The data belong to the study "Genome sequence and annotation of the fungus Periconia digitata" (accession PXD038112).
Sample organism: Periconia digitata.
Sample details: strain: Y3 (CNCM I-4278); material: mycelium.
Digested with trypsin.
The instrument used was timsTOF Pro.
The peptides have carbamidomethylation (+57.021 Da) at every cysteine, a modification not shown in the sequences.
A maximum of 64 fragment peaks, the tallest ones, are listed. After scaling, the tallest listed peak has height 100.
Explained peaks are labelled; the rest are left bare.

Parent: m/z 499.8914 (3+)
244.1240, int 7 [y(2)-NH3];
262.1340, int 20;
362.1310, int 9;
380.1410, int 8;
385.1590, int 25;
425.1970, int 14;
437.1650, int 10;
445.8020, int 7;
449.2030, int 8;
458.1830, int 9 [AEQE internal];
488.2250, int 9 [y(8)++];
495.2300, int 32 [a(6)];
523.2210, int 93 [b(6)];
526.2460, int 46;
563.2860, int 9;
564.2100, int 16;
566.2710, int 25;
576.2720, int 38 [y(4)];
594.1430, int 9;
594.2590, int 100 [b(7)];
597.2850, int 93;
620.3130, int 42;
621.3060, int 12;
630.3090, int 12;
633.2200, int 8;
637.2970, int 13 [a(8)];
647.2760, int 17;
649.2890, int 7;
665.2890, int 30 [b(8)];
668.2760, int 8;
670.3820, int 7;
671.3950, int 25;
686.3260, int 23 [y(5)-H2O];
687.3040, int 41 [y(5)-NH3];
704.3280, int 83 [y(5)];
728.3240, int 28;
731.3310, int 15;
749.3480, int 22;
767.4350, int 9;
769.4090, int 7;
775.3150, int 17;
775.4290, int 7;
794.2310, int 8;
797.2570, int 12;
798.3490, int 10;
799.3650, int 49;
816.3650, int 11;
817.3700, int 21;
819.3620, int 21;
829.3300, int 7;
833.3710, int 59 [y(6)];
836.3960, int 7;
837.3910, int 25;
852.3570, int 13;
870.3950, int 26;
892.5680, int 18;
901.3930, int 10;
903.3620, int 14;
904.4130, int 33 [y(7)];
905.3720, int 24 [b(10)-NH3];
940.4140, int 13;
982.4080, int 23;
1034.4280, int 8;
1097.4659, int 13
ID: HAADGAAAEQEWNK (90%)
Modifications: none
Elemental formula: C63H92N20O23
Calculated monoisotopic mass: 1496.6644 Da
Precursor mass error: -8.0 ppm
Cleavages seen: 5 of 13
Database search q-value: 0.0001
Order taken from the database: H1-A6, E11-K14
Probable second peptide in the scan: EAAMATYDK (2+), giving y(3) 425.1970, y(4) 526.2460, y(5) 597.2850, y(6) 728.3240, y(8) 870.3950